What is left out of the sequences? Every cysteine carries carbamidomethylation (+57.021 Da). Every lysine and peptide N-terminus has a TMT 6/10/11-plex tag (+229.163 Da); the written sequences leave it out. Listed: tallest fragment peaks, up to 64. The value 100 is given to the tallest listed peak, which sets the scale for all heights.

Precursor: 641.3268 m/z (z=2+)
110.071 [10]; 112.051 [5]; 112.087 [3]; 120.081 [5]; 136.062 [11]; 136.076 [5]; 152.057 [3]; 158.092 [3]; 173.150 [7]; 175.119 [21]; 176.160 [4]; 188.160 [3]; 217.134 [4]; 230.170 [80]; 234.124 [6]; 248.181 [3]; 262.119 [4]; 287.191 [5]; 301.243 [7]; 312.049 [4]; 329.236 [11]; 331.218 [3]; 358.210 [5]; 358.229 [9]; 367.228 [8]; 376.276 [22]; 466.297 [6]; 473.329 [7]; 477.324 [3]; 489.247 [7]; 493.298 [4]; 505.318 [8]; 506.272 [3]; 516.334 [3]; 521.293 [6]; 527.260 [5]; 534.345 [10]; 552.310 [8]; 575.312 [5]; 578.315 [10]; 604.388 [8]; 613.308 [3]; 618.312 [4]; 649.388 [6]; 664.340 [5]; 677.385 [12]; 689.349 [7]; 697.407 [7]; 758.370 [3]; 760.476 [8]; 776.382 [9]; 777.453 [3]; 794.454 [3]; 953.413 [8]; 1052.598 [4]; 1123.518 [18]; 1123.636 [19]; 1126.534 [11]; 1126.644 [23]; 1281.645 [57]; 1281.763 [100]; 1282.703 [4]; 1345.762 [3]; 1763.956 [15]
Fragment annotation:
y_1 175.12
y_4 506.27
y_6 664.34
y_8 953.41
b_1 329.24
b_3 618.31
b_4 689.35
b_5 776.38
y_1-NH3 158.09
y_4-NH3 489.25
b_5-H2O 758.37
a_1 301.24
precursor 1281.65
immonium R-NH3 112.09
immonium F 120.08
tag ion 230.17
Best candidate: VCEASPFSR
Chance of being right: 90%
Also possible: -
Mods: only the fixed ones; Formula: C52[13C]4H89N14[15N]O17S; Intensity explained: 35%; Bond coverage: 5 of 8; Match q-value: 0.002; Organism: Homo sapiens

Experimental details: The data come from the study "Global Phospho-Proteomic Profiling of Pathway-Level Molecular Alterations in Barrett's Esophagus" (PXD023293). organism=Homo sapiens. Conditions of this sample: material: esophageal biopsy; multiplexed: Barrett's esophagus, paired adjacent normal and non-Barrett's control biopsies. The proteins were cleaved with trypsin. The measurements were made on Q Exactive HF-X. Peaks come from MaxQuant's processed lists, in which most multiply charged fragments are given as 1+.